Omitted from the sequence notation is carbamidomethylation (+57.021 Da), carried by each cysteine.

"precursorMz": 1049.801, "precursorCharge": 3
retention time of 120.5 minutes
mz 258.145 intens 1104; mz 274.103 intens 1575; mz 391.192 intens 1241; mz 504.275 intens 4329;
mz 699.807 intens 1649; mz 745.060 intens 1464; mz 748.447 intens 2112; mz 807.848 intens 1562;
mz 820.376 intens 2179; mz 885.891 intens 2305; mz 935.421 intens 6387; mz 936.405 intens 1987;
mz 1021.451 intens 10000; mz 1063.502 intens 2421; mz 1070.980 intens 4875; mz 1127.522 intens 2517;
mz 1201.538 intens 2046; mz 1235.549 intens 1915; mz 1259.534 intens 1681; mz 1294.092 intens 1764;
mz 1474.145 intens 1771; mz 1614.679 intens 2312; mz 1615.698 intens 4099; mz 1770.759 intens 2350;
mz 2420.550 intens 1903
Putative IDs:
- TVGESSADM(ox)LVGDVGVSEYGDKDNSDLSER (confident)
Molecular formula: C127H203N35O56S
Calculated monoisotopic mass: 3146.3834 Da
Share of listed intensity explained: 68%
Cleavages seen: 14 of 29
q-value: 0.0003
Assignments: {"391.19": "y3", "504.28": "y4", "820.38": "y7", "1063.50": "y9", "1235.55": "y11", "699.81": "y12^2+", "1614.68": "y14", "807.85": "y14^2+", "1770.76": "y16", "885.89": "y16^2+", "1021.45": "y19^2+", "1070.98": "y20^2+", "1127.52": "y21^2+", "1294.09": "y24^2+", "1474.15": "y28^2+", "258.15": "b3", "274.10": "int(GES)"}

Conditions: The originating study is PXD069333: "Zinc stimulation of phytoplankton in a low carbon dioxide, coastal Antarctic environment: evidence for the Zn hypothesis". Sample details: organism: marine phytoplankton community (marine metagenome); material: seawater particulate biomass on GFF filter; setting: coastal Antarctic surface ocean, shipboard incubation; treatment: iron + zinc. The sample was digested using trypsin. Tandem mass spectra were obtained on Orbitrap Fusion.